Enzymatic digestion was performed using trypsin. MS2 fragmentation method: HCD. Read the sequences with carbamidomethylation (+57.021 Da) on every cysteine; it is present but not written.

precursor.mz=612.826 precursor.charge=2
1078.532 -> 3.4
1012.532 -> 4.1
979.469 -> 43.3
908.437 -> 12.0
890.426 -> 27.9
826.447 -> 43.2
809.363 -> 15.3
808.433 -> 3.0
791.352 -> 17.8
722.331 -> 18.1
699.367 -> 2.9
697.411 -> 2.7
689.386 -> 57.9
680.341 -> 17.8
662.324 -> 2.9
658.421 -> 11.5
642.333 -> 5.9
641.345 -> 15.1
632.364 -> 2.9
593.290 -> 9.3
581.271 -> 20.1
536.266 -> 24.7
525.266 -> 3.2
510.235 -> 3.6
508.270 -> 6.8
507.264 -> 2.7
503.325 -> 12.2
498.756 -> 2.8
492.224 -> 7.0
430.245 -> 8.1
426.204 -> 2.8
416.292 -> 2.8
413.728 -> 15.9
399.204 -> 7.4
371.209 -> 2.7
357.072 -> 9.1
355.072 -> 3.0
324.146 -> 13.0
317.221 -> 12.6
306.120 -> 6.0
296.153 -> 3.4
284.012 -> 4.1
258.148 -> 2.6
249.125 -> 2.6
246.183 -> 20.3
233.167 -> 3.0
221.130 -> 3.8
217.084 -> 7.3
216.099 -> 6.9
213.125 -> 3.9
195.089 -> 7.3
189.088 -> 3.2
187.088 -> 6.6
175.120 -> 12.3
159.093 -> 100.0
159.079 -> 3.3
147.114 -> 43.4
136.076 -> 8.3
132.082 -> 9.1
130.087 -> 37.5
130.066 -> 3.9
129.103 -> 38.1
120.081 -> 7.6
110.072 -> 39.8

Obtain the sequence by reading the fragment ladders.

A precursor at m/z 612.826 with charge 2+ means a neutral mass of 1223.637 Da.

y ions read from the C-terminal end; the starting point is water plus a proton (19.018):
y1 147.114: +128.096 = K
y2 246.183: +99.069 = V
y3 317.221: +71.038 = A
y4 416.292: +99.071 = V
y5 503.325: +87.033 = S
y6 632.364: +129.039 = E
y7 689.386: +57.022 = G
y8 826.447: +137.061 = H
y9 1012.532: +186.085 = W
Taking the last y ion from MH+ leaves 212.11 = an unread stretch

The b-ion series, read from the N-terminus, with a start of 1.007 (one proton):
b? 213.125: +212.118 = an unread stretch
b? 399.204: +186.079 = W
b? 536.266: +137.062 = H
b? 593.290: +57.024 = G
b? 722.331: +129.041 = E
b? 809.363: +87.032 = S
b? 908.437: +99.074 = V
b? 979.469: +71.032 = A
b? 1078.532: +99.063 = V
Delta mass, final b ion to full peptide (MH+ minus water): 128.10 = K

Putting the steps together: {212.118}WHGESVAVK. This is not a full sequence.

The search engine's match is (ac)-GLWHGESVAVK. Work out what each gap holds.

212.118: (ac)-GL, 212.116 by calculation
The peptide's calculated mass is 1223.630 Da.

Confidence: secure
Fragment assignments:
imm. W	159.093
y7	689.386
y1	147.114
b9	979.469
y8	826.447
imm. H	110.072
y1-H2O	129.103
y1-NH3	130.087
b8-H2O	890.426
b4	536.266
y2	246.183
b6	722.331
b7-H2O	791.352
y8^2	413.728
b7	809.363
internal WH	324.146
y3	317.221
y5	503.325
b8	908.437
b5	593.290
b3	399.204
internal HG	195.089
internal ES	217.084
a4	508.270
y9	1012.532
b2	213.125
b10	1078.532
internal WH-CO	296.153
internal ES-CO	189.088
y8-H2O	808.433
y6	632.364
y4	416.292
a3	371.209
internal SVA	258.148